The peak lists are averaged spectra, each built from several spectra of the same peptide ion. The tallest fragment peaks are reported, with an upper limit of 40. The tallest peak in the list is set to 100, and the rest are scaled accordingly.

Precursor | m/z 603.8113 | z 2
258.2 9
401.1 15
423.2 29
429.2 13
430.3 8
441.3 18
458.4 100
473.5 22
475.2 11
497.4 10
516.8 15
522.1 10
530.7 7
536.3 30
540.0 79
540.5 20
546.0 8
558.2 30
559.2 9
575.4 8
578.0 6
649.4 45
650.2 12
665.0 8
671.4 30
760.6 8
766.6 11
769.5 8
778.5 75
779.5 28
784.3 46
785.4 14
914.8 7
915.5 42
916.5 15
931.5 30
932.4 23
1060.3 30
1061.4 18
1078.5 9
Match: GAYHEILFEK
P(correct): 99%
Next best: n/a
Calculated monoisotopic mass: 1205.6081 Da; Cleavages seen: 8 of 9; Order taken from the database: E9-K10
Labelled peaks:
258.2 9 y(2)-18
401.1 15 a(4)
423.2 29 y(3)
429.2 13 b(4)
430.3 8 none
441.3 18 none
458.4 100 y(7)(2+)
473.5 22 none
475.2 11 none
497.4 10 none
516.8 15 none
522.1 10 none
530.7 7 none
536.3 30 y(4)
540.0 79 y(8)(2+)
540.5 20 none
546.0 8 none
558.2 30 b(5)
559.2 9 b(5) 13C
575.4 8 y(9)(2+)
578.0 6 none
649.4 45 y(5)
650.2 12 none
665.0 8 none
671.4 30 b(6)
760.6 8 y(6)-18
766.6 11 none
769.5 8 none
778.5 75 y(6)
779.5 28 y(6) 13C
784.3 46 b(7)
785.4 14 b(7) 13C
914.8 7 none
915.5 42 y(7)
916.5 15 y(7) 13C
931.5 30 b(8)
932.4 23 none
1060.3 30 none
1061.4 18 none
1078.5 9 y(8)

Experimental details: Origin (species): Escherichia coli. Fragmentation: CID. Expect fragment mass errors of up to 0.5 m/z.